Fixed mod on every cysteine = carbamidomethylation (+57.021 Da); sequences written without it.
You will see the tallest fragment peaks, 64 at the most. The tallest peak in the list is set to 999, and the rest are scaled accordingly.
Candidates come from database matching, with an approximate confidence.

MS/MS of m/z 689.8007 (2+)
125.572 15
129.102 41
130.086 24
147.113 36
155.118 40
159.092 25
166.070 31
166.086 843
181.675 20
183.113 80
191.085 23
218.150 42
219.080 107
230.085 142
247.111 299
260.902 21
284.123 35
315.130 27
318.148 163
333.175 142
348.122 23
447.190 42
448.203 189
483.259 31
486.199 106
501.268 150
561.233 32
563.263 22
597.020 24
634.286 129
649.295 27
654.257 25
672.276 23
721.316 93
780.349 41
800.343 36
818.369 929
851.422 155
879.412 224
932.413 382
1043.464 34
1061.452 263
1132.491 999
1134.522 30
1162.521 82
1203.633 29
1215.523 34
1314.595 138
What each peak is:
147.113 y1
333.175 y3
448.203 y4
634.286 y5
721.316 y6
818.369 y7
932.413 y8
1061.452 y9
1132.491 y10
247.111 b2
318.148 b3
447.190 b4
561.233 b5
129.102 y1-H2O
130.086 y1-NH3
1215.523 y11-CH4SO
183.113 b2-CH4SO
191.085 int M(ox)A-CO
219.080 int M(ox)A
315.130 int AEN
348.122 int M(ox)AE
486.199 int PSWD
159.092 imm(W)
Rank 1: VM(ox)AENPSWDGEK (99%)
Modifications: oxidation on M2; Molecular formula: C58H87N15O22S; Calculated mass: 1377.5871 Da; Intensity explained: 65%; Bond coverage: 9 of 11; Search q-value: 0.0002; Species: Trichoplusia ni; Precursor neutral mass: 1377.587 Da; Residues the ladder does not order: V1-M2, G10-E11

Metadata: Organisms in this study: Spodoptera frugiperda and Trichoplusia ni. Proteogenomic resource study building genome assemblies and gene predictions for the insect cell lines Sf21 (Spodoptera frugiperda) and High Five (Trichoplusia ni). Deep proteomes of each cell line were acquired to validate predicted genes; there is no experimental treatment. Sample conditions: strain: High Five; material: cells; extract: tryptic peptides, high pH reversed-phase prefractionated; method: MaxQuant Andromeda peak list, HCD FTMS. The peptides come from proteins digested with trypsin. Where isotope peaks gave a fragment's charge, it was converted to its singly charged m/z.